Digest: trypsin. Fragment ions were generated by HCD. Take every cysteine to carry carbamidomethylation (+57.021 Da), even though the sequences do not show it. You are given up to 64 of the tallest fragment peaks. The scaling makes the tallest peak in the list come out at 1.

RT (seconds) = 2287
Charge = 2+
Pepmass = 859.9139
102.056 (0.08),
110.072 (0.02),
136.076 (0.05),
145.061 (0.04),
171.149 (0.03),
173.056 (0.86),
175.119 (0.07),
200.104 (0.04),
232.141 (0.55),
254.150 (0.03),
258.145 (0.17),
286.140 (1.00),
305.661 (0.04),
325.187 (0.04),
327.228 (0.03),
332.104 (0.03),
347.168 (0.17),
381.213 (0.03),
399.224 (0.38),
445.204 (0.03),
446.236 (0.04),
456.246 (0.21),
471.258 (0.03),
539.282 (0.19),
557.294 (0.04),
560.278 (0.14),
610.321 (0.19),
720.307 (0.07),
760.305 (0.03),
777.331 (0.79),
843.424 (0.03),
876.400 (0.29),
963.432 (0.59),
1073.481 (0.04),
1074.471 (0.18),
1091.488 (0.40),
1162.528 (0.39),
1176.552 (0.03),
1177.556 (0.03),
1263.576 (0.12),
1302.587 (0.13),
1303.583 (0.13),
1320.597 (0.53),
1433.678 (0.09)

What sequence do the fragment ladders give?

From precursor m/z 859.9139 and charge 2+, the neutral mass comes to 1717.813 Da.

y series (read from the C-terminus; start 19.018, water plus a proton):
y1 175.119: +156.101 = R
y2 232.141: +57.022 = G
y3 347.168: +115.027 = D
y4 446.236: +99.068 = V
y5 560.278: +114.042 = N
y6 720.307: +160.029 = C(+57.02)
y7 777.331: +57.024 = G
y8 876.400: +99.069 = V
y9 963.432: +87.032 = S
y10 1091.488: +128.056 = Q
y11 1162.528: +71.040 = A
y12 1263.576: +101.048 = T
y13 1320.597: +57.021 = G
y14 1433.678: +113.081 = L/I
From the last y ion to the intact peptide (MH+): 285.14 = a mass that would fit E + R, or V + W

b series, read from the N-terminus, starting from a proton (1.007):
b(n) 173.056: +172.049 = a mass that would fit D + G
b(n) 286.140: +113.084 = L/I
b(n) 399.224: +113.084 = L/I
b(n) 456.246: +57.022 = G
b(n) 557.294: +101.048 = T
b(n) 843.424: +286.130 = a gap that this step does not resolve

Partial sequence: <172.049>LLGTAQSVGCNVDGR. L = Leu or Ile.

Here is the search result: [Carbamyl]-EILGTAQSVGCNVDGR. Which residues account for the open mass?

172.049: [Carbamyl]-E, 172.048 by calculation
Peptide mass: 1717.805 Da (calculated).

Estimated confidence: strong, 90%
Interpreted peaks:
102.06,Imm-E
145.06,a1
173.06,b1
175.12,y1
200.10,int AQ
232.14,y2
258.15,a2
286.14,b2
332.10,int GCN
347.17,y3
381.21,b3-H2O
399.22,b3
446.24,y4
456.25,b4
539.28,b5-H2O
557.29,b5
560.28,y5
610.32,b6-H2O
720.31,y6
760.31,y7-NH3
777.33,y7
843.42,b8
876.40,y8
963.43,y9
1073.48,y10-H2O
1074.47,y10-NH3
1091.49,y10
1162.53,y11
1263.58,y12
1302.59,y13-H2O
1303.58,y13-H2O iso1
1320.60,y13
1433.68,y14